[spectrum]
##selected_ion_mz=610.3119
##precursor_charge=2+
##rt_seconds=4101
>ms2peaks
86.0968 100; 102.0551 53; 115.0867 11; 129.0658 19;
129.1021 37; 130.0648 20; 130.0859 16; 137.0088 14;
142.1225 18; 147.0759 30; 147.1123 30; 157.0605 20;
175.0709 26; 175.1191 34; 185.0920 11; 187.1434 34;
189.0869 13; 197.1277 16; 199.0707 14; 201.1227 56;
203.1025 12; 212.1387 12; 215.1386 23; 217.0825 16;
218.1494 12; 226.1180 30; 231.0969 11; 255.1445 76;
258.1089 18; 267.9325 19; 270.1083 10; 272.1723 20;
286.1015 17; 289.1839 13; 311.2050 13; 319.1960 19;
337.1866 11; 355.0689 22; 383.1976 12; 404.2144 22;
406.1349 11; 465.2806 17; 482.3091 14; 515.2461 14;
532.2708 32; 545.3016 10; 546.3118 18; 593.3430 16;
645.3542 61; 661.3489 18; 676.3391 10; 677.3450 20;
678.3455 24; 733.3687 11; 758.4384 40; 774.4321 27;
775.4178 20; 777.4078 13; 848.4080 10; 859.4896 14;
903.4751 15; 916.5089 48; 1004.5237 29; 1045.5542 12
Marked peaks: y1 = 147.1123; y2 = 218.1494; y3 = 289.1839; y4 = 404.2144; y5 = 532.2708; y6 = 645.3542; y7 = 758.4384; y8 = 859.4896; y9 = 916.5089; y10 = 1045.5542; b2 = 175.0709; y1-H2O = 129.1021; y1-NH3 = 130.0859; y2-NH3 = 201.1227; y5-NH3 = 515.2461; b2-H2O = 157.0605; b3-H2O = 286.1015; a2 = 147.0759; internal DAA = 258.1089; imm(L/I) = 86.0968; imm(E) = 102.0551
Peptide call: SSEGTLLQDAAK
How sure: 0.99
PTMs: none; Formula: C50H86N14O21; Error: +0.0 ppm; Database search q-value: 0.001; Neutral mass: 1218.609 Da; Stretches of unproven order: none

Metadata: Species listed for the study: Macaca mulatta and Rattus norvegicus. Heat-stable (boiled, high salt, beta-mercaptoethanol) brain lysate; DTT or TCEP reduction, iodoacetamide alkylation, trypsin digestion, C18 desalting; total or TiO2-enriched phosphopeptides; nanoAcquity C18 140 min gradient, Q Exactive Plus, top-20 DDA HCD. Proteins were subjected to digestion with trypsin.